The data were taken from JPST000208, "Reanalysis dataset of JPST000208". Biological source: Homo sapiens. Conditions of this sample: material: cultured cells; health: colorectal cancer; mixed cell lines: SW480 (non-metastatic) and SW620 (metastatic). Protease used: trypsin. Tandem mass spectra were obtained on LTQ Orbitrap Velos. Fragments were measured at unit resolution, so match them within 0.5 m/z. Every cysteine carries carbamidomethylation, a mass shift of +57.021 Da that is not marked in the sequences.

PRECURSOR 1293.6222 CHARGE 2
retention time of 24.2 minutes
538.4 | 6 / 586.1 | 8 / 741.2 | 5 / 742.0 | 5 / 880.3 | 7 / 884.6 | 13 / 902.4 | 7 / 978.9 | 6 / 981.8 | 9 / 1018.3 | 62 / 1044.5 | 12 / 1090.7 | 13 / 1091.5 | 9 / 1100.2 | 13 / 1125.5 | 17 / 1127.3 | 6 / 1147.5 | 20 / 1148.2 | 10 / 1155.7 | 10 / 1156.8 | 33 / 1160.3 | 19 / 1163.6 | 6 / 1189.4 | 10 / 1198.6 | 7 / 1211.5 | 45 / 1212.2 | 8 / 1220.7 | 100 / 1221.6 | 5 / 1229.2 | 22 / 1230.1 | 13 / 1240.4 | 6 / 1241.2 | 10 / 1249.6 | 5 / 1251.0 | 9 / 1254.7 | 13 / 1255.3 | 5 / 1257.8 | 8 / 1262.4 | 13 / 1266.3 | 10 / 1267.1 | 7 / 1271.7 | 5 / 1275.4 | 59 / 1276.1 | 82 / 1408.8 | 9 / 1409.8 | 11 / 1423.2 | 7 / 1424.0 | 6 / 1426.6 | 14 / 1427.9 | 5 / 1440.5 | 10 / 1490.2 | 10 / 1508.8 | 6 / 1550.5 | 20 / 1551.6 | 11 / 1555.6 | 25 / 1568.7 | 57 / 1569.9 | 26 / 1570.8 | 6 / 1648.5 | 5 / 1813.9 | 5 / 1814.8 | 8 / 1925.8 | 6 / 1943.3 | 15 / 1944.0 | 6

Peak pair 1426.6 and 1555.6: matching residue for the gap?
That is a gap of 129.0, so it matches glutamate (E) (residue mass 129.0).

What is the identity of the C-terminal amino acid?
It is lysine (K).

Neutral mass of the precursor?
With 1.00728 as the proton mass, (m/z − 1.00728) × 2 = 2585.230 Da.

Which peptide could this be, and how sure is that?
LKEQSIFGDHRDEEEETHMKK
ID confidence: firm, 99%

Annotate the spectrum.
1220.7 [b20++], 1018.3 [b9], 1275.4 [y10], 1568.7 [y12], 1211.5 [b20-H2O++], 1156.8 [b19++], 1569.9 [y12 13C], 1555.6 [b13], 1550.5 [y12-H2O], 1160.3 [y9], 1426.6 [b12], 1044.5 [y17++], 1551.6 [y12-H2O 13C], 586.1 [b5], 902.4 [y7], 1925.8 [b16-NH3]

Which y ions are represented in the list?
y7, y9, y10, y12 and y17.

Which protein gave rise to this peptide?
Drebrin (DBN1, Q16643), residues 251 to 271.